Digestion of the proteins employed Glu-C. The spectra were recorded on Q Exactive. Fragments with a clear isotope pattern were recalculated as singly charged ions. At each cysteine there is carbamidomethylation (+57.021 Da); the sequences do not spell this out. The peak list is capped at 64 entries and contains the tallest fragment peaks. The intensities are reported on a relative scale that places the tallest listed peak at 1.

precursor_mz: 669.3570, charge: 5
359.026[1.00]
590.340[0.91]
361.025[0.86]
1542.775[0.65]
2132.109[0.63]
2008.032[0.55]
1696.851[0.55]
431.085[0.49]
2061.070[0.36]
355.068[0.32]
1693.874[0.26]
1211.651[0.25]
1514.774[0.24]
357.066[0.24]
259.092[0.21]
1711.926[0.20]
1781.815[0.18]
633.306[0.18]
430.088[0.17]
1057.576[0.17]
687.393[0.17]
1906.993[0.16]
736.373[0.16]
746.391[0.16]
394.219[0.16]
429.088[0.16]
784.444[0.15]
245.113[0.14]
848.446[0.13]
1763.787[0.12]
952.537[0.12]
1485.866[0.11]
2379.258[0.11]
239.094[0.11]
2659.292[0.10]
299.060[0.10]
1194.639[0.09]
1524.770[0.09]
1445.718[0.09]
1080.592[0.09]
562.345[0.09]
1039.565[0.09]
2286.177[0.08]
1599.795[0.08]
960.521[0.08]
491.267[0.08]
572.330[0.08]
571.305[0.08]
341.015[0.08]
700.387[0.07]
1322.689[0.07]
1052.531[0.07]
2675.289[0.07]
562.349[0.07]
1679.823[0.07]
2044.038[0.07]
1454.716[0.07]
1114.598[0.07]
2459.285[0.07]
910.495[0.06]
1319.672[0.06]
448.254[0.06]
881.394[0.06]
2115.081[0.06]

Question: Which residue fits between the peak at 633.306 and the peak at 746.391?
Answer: The step is 113.085; leucine or isoleucine (L/I) has residue mass 113.084 and matches it.

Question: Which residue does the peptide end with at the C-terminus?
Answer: Residue: glutamate (E).

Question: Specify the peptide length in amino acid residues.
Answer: The peptide has 31 residues.

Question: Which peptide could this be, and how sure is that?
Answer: KQHPVPPPAQNQNQVRSPGAPGPLTLKEVEE
Certainty: very high, 99%

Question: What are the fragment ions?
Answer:
* 259.092 = y2-18
* 394.219 = b3
* 491.267 = b4
* 562.345 = a5
* 572.330 = b5-18
* 590.340 = b5
* 633.306 = y5
* 687.393 = b6
* 746.391 = y6
* 784.444 = b7
* 952.537 = b9
* 960.521 = y8
* 1039.565 = y9-18
* 1057.576 = y9
* 1080.592 = b10
* 1114.598 = y10
* 1194.639 = b11
* 1211.651 = y11
* 1319.672 = y25-18^2+
* 1322.689 = b12
* 1906.993 = b17
* 2044.038 = b19-17
* 2061.070 = b19
* 2115.081 = b20-17
* 2132.109 = b20
* 2286.177 = b22